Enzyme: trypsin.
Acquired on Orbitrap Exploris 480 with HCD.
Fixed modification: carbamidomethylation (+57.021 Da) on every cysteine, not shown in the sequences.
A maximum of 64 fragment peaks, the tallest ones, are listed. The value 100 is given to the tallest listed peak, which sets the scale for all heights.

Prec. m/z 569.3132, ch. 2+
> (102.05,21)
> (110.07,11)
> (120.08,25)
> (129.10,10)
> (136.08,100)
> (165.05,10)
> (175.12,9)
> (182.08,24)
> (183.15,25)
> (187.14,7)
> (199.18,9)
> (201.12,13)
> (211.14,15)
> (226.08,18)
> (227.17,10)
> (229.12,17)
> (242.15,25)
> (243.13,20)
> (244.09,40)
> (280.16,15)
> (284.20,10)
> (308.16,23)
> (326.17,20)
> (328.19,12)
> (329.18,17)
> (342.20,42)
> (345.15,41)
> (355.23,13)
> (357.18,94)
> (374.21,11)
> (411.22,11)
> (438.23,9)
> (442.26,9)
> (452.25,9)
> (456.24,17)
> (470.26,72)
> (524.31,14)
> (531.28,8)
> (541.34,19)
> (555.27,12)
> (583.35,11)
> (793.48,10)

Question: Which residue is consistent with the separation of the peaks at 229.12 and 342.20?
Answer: The spacing of 113.08 matches leucine or isoleucine (L/I), whose residue mass is 113.08.

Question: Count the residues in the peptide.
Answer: Residue count: 9.

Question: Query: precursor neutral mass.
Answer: The value is 1136.612 Da, the product of (m/z − 1.00728) and 2.

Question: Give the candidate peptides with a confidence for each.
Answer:
- IDILQPIYY, probability 0.98

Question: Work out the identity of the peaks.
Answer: imm. Y at 136.08, y1 at 182.08, a2 at 201.12, b2 at 229.12, b3 at 342.20, y2 at 345.15, int ILQ at 355.23, int PIY at 374.21, int DILQ at 470.26, y4 at 555.27, b5 at 583.35, b7 at 793.48

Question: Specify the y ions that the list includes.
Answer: y1, y2 and y4.

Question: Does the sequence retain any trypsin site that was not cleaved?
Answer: No missed sites.